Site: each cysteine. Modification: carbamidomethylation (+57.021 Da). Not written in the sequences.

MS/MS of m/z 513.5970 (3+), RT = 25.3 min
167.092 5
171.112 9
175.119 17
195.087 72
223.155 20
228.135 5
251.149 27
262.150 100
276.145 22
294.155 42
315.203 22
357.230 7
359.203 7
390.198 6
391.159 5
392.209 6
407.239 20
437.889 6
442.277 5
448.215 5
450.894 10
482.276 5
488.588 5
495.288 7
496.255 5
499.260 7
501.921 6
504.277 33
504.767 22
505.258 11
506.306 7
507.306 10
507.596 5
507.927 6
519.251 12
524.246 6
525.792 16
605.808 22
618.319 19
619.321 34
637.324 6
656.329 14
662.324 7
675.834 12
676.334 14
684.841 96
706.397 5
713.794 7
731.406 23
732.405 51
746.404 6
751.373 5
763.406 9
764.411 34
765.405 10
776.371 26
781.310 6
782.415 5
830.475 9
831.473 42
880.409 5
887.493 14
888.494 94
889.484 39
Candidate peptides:
1) GLGTCSTRPIHPSR (prob. 99%)
Modifications: only the fixed ones
Elemental formula: C63H107N23O20S
Matched intensity: 28%
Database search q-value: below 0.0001
Neutral mass: 1537.769 Da
Interpreted peaks:
167.092 5 none
171.112 9 b2
175.119 17 y1
195.087 72 none
223.155 20 none
228.135 5 b3
251.149 27 none
262.150 100 y2
276.145 22 none
294.155 42 none
315.203 22 none
357.230 7 none
359.203 7 y3
390.198 6 none
391.159 5 none
392.209 6 none
407.239 20 none
437.889 6 y11+++
442.277 5 none
448.215 5 none
450.894 10 none
482.276 5 y8++
488.588 5 none
495.288 7 none
496.255 5 none
499.260 7 none
501.921 6 none
504.277 33 none
504.767 22 none
505.258 11 none
506.306 7 none
507.306 10 none
507.596 5 prec-H2O+++
507.927 6 prec-NH3+++
519.251 12 none
524.246 6 none
525.792 16 y9++
605.808 22 y10++
618.319 19 none
619.321 34 none
637.324 6 none
656.329 14 y11++
662.324 7 none
675.834 12 y12-H2O++
676.334 14 y12-NH3++
684.841 96 y12++
706.397 5 y6
713.794 7 none
731.406 23 none
732.405 51 none
746.404 6 none
751.373 5 none
763.406 9 none
764.411 34 none
765.405 10 none
776.371 26 none
781.310 6 none
782.415 5 none
830.475 9 none
831.473 42 none
880.409 5 none
887.493 14 none
888.494 94 none
889.484 39 none
Apparently also in the isolation window: HGVIVAADSR, 2+, precursor 512.78. Ions: 195.087 [b2]; 294.155 [b3]; 407.239 [b4]; 448.215 [y4]; 506.306 [b5]; 519.251 [y5]; 618.319 [y6]; 731.406 [y7]; 763.406 [b8]; 830.475 [y8]; 887.493 [y9]

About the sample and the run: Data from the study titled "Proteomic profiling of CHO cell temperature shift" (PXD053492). Species sampled: Cricetulus griseus. Conditions of this sample: strain: CHO-K1 (monoclonal antibody producing); material: cells; medium: SFM-II; treatment: temperature shift to 31 °C. Enzyme: trypsin. Mass spectrometer: Orbitrap Eclipse. Fragmentation method: HCD.